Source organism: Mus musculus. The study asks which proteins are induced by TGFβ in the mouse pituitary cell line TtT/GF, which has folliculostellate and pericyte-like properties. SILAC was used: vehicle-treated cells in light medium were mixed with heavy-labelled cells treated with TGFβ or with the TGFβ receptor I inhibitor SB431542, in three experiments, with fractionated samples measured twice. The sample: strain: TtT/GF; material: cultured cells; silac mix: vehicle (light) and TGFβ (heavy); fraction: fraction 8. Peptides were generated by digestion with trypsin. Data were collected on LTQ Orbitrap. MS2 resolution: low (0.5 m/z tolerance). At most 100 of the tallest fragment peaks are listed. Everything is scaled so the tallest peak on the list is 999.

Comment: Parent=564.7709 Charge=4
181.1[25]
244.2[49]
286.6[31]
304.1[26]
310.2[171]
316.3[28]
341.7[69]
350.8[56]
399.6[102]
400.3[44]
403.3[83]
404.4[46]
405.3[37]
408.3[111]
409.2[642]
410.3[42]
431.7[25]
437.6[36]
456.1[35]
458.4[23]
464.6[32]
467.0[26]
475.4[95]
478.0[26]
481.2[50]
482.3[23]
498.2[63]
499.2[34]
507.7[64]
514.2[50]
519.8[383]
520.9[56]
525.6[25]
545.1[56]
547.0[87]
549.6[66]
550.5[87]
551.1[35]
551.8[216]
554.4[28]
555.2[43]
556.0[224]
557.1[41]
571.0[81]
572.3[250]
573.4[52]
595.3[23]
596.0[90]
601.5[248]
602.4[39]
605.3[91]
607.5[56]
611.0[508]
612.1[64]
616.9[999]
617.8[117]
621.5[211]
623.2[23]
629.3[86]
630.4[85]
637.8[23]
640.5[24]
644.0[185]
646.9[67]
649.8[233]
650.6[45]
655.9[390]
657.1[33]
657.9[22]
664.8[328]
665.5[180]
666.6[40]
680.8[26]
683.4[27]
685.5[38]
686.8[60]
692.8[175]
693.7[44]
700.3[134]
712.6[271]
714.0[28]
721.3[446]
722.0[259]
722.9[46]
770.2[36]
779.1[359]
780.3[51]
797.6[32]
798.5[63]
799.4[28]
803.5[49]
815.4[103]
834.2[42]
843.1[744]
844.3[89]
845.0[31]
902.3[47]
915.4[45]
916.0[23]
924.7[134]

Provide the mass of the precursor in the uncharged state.
2255.054 Da, the result of (m/z minus 1.00728) times 4.

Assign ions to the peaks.
181.1: y1 | 310.2: y2 | 408.3: y6++ | 409.2: y3 | 410.3: y3 iso1 | 519.8: b14+++ | 571.0: b10++ | 572.3: y4 | 573.4: y4 iso1 | 616.9: b16+++ | 621.5: b11++ | 649.8: b17+++ | 655.9: b12-H2O++ | 664.8: b12++ | 692.8: b18+++ | 700.3: y5 | 721.3: b13++ | 779.1: b14++ | 815.4: y6 | 843.1: b15++ | 924.7: b16++

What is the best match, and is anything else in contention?
FQSSHHSTDITSLDQYVER[+6.0201]
Assignment confidence: 99%

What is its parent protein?
Endoplasmin (Hsp90b1, P08113), residues 512 to 530.

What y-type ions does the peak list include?
y1, y2, y3, y4, y5 and y6.

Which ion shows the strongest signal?
Ion: b16+++. m/z: 616.9. Corresponds to the first 16 residues (FQSSHHSTDITSLDQY), charge 3+.

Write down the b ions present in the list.
b10, b11, b12, b13, b14, b15, b16, b17 and b18.